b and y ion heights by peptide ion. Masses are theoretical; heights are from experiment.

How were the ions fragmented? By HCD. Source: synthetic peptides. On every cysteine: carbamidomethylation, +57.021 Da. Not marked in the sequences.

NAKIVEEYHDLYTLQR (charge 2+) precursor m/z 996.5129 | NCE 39
175.119 (int. 38)(y1)  186.087 (int. 20)(b2)
303.178 (int. 13)(y2)  314.182 (int. 27)(b3)
416.262 (int. 10)(y3)  427.266 (int. 50)(b4)
517.309 (int. 15)(y4)  680.373 (int. 18)(y5)
793.457 (int. 100)(y6)  908.484 (int. 33)(y7)
1045.542 (int. 27)(y8)  1208.606 (int. 35)(y9)
1337.648 (int. 32)(y10)  1466.691 (int. 46)(y11)
1565.759 (int. 57)(y12)  1678.844 (int. 23)(y13)

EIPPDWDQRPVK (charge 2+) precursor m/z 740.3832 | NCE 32
147.113 (int. 3)(y1)  243.134 (int. 4)(b2)
343.234 (int. 2)(y3)  464.754 (int. 2)(y7++)
522.267 (int. 2)(y8++)  570.793 (int. 17)(y9++)
619.320 (int. 100)(y10++)  627.394 (int. 11)(y5)
742.421 (int. 2)(y6)  928.500 (int. 5)(y7)
1043.527 (int. 4)(y8)  1140.580 (int. 13)(y9)
1237.632 (int. 8)(y10)

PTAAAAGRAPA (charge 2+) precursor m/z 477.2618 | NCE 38
187.108 (int. 13)(y2)  199.108 (int. 33)(b2)
258.145 (int. 3)(y3)  270.145 (int. 23)(b3)
341.182 (int. 11)(b4)  412.219 (int. 3)(b5)
471.267 (int. 20)(y5)  542.305 (int. 42)(y6)
613.342 (int. 56)(y7)  684.379 (int. 65)(y8)
755.416 (int. 100)(y9)  856.464 (int. 75)(y10)

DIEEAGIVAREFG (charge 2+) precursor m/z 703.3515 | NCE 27
223.108 (int. 12)(y2)  229.118 (int. 42)(b2)
352.150 (int. 1)(y3)  358.161 (int. 28)(b3)
460.253 (int. 1)(y9++)  487.203 (int. 26)(b4)
508.251 (int. 19)(y4)  527.780 (int. 4)(b10++)
558.241 (int. 15)(b5)  579.289 (int. 45)(y5)
589.296 (int. 3)(y11++)  592.301 (int. 4)(b11++)
615.262 (int. 25)(b6)  678.357 (int. 88)(y6)
728.346 (int. 13)(b7)  791.441 (int. 20)(y7)
827.415 (int. 5)(b8)  848.462 (int. 100)(y8)
919.500 (int. 56)(y9)  1048.542 (int. 34)(y10)
1054.553 (int. 7)(b10)  1177.585 (int. 24)(y11)
1183.595 (int. 18)(b11)

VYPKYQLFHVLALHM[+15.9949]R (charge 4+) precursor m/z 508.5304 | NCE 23
263.139 (int. 12)(b2)  459.213 (int. 2)(y3)
496.777 (int. 3)(y8++)  557.977 (int. 2)(y13+++)
570.311 (int. 1)(y9++)  590.328 (int. 100)(y14+++)
643.334 (int. 2)(y5)  644.682 (int. 7)(y15+++)
756.419 (int. 2)(y6)  772.414 (int. 5)(y12++)

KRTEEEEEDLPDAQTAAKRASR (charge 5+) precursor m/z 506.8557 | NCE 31
175.119 (int. 33)(y1)  285.203 (int. 1)(b2)
333.188 (int. 2)(y3)  344.714 (int. 2)(y6++)
353.872 (int. 2)(y10+++)  380.233 (int. 16)(y7++)
424.565 (int. 53)(y12+++)  430.757 (int. 45)(y8++)
451.714 (int. 12)(b7++)  462.260 (int. 2)(y13+++)
494.786 (int. 40)(y9++)  500.602 (int. 4)(y14+++)
515.294 (int. 3)(b4)  516.236 (int. 13)(b8++)
530.305 (int. 55)(y10++)  573.749 (int. 100)(b9++)
587.818 (int. 56)(y11++)  630.291 (int. 27)(b10++)
636.344 (int. 68)(y12++)  644.336 (int. 4)(b5)
736.331 (int. 11)(b12++)  773.379 (int. 3)(b6)
1146.491 (int. 5)(b9)  1259.575 (int. 2)(b10)

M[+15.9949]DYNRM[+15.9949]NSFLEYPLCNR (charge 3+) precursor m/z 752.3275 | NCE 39
175.119 (int. 21)(y1)  263.070 (int. 14)(b2)
289.162 (int. 7)(y2)  330.168 (int. 16)(y5++)
348.642 (int. 2)(b5++)  411.700 (int. 1)(y6++)
422.160 (int. 3)(b6++)  426.133 (int. 5)(b3)
449.193 (int. 20)(y3)  479.181 (int. 6)(b7++)
522.697 (int. 8)(b8++)  562.277 (int. 24)(y4)
659.329 (int. 100)(y5)  696.277 (int. 4)(b5)
822.393 (int. 38)(y6)  843.312 (int. 1)(b6)
951.435 (int. 27)(y7)  957.355 (int. 2)(b7)
1044.387 (int. 6)(b8)  1064.519 (int. 14)(y8)
1191.456 (int. 3)(b9)  1211.588 (int. 4)(y9)

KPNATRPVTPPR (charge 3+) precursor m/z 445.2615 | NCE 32
175.119 (int. 1)(y1)  334.696 (int. 1)(b6++)
369.224 (int. 3)(y3)  462.275 (int. 2)(y8++)
470.272 (int. 2)(y4)  497.793 (int. 6)(y9++)
554.815 (int. 21)(y10++)  603.341 (int. 100)(y11++)
666.393 (int. 5)(y6)

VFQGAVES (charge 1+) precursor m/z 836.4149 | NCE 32
235.092 (int. 16)(y2)  247.144 (int. 39)(b2)
334.161 (int. 9)(y3)  375.203 (int. 68)(b3)
432.224 (int. 33)(b4)  462.219 (int. 3)(y5)
503.261 (int. 100)(b5)  590.278 (int. 14)(y6)
602.330 (int. 22)(b6)  731.372 (int. 6)(b7)
737.346 (int. 2)(y7)

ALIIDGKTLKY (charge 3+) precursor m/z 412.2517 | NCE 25
182.081 (int. 12)(y1)  185.128 (int. 36)(b2)
298.213 (int. 3)(b3)  310.176 (int. 6)(y2)
355.216 (int. 13)(y6++)  412.729 (int. 13)(y7++)
423.260 (int. 1)(y3)  469.271 (int. 59)(y8++)
524.308 (int. 7)(y4)  525.813 (int. 100)(y9++)
526.324 (int. 51)(b5)  582.355 (int. 12)(y10++)
709.424 (int. 12)(y6)  824.451 (int. 59)(y7)
937.535 (int. 19)(y8)